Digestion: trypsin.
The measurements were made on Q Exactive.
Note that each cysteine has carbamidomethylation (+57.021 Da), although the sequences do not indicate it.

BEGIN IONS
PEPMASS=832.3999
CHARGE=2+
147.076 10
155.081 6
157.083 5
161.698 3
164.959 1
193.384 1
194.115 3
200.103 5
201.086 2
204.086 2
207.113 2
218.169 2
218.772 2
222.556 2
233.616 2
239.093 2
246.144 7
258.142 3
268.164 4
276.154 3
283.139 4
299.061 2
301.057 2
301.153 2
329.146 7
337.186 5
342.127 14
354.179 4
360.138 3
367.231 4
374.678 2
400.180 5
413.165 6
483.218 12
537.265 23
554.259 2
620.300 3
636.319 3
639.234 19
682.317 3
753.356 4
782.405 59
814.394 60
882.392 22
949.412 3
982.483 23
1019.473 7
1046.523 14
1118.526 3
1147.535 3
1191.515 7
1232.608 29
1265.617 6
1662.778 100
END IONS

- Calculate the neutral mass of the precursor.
  It is 1662.785 Da, since (m/z − 1.00728) × 2 gives that value.

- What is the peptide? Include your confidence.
  AQEAPGQAEPPAAAEVQ
Reliability: 0.99

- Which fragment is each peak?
  147.076: y1, 246.144: y2, 782.405: y8, 982.483: y10, 200.103: b2, 329.146: b3, 400.180: b4, 554.259: b6, 682.317: b7, 753.356: b8, 882.392: b9, 1147.535: b12, 301.153: a3, 283.139: int. PGQ, 337.186: int. PPAA, 354.179: int. APGQ, 483.218: int. PGQAE, 537.265: int. PPAAAE

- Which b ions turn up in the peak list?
  b2, b3, b4, b6, b7, b8, b9 and b12.

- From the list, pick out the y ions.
  y1, y2, y8 and y10.

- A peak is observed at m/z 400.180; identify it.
  It is b4 at m/z 400.180: the first 4 residues (AQEA), charge 1+.

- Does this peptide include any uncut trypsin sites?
  Missed cleavages: none.